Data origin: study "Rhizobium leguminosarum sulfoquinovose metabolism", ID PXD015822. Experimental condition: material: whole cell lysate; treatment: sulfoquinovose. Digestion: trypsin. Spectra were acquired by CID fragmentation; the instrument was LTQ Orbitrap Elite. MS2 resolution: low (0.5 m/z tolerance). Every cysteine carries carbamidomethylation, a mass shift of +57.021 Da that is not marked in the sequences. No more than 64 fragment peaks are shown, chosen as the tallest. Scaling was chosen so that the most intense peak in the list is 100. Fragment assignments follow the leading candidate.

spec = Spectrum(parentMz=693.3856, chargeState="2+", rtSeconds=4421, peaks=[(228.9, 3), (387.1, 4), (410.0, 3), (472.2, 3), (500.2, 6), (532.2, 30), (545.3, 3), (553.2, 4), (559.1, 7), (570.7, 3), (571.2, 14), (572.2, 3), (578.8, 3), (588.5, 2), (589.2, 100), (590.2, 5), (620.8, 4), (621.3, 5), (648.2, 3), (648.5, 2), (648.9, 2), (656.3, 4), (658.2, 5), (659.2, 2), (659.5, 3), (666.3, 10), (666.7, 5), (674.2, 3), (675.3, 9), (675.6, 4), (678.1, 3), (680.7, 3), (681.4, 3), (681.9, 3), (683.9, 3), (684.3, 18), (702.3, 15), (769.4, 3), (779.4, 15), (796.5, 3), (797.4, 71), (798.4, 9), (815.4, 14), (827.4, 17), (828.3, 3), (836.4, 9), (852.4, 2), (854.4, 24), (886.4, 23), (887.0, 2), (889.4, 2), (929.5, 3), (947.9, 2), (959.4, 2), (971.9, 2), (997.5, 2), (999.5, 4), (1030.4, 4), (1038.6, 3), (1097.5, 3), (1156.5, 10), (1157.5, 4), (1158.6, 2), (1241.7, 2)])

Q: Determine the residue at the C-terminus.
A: Lysine, K.

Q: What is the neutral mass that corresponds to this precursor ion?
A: 1384.757 Da, from (m/z − 1.00728) × 2.

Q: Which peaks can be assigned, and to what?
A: {"y6": 532.2, "y7 +G": 589.2, "y8 +L": 702.3, "y9 +L": 815.4, "y10 +A": 886.4, "y11 +I": 999.5, "y13 +EL": 1241.7, "y13++": 621.3, "b4": 387.1, "b5 +I": 500.2, "b6 +A": 571.2, "b8 +LL": 797.4, "b9 +G": 854.4, "b11 +PS": 1038.6, "b6-H2O": 553.2, "b7-H2O": 666.3, "b8-H2O": 779.4, "b9-H2O": 836.4, "a5": 472.2, "a7": 656.3, "a8": 769.4, "y7 isotope": 590.2}

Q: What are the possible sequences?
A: SGELIALLGPSGSGK - 99%